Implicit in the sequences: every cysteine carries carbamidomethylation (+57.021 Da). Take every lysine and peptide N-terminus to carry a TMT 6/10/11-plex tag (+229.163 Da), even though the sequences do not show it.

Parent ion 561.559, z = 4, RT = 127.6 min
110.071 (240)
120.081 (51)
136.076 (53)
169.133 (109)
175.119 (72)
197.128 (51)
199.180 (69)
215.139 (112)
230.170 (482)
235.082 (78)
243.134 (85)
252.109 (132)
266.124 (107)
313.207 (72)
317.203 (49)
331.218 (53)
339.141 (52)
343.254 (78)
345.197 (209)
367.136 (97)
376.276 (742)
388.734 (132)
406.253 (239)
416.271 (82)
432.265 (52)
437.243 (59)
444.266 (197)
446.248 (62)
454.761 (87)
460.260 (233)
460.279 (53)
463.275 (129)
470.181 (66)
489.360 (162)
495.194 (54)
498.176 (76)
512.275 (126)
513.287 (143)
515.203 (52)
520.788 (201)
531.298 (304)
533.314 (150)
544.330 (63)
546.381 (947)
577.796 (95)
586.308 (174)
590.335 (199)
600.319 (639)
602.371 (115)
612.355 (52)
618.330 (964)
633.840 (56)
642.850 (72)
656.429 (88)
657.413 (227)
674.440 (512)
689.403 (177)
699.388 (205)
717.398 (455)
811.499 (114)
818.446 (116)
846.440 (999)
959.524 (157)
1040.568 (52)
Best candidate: DVSSVELLMN[+0.9840]NHQGIK, probability 90%; alternatively DVSSVELLMNN[+0.9840]HQGIK, probability 5%
Positional isomers that this scan does not fully resolve.
Modifications: deamidation on N10
Explained intensity: 84%
Bonds covered: 15 of 15
Order taken from the database: none
Fragment ions (top candidate): {"846.440": "b6", "618.330": "b4", "546.381": "y3", "376.276": "y1", "600.319": "b4-H2O", "674.440": "y4", "230.170": "intact tag", "717.398": "b5", "531.298": "b3", "110.071": "imm H", "406.253": "y5 2+", "657.413": "y4-NH3", "345.197": "b1", "699.388": "y10 2+", "520.788": "y7 2+", "590.335": "a4", "444.266": "b2", "689.403": "a5", "586.308": "y8 2+", "489.360": "y2", "959.524": "b7", "513.287": "b3-H2O", "252.109": "internal NH", "463.275": "y6 2+", "512.275": "y7-NH3 2+", "818.446": "a6", "811.499": "y5", "215.139": "internal EL-CO", "266.124": "internal HQ", "367.136": "internal N[+0.9840]NH", "577.796": "y8-NH3 2+", "656.429": "y4-H2O", "454.761": "y6-NH3 2+", "243.134": "internal EL", "416.271": "a2", "498.176": "internal MN[+0.9840]NH", "642.850": "y9 2+", "495.194": "internal N[+0.9840]NHQ", "1040.568": "y7", "317.203": "a1"}

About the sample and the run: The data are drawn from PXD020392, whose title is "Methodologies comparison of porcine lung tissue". This sample is of Sus scrofa domesticus origin. Recorded for this sample: material: lung tissue; tmt mix: control and hydrogen sulfide inhalation lung samples; fraction: fraction 4. Protease used: trypsin. Instrument used: Orbitrap Fusion Lumos. Fragmentation used: HCD.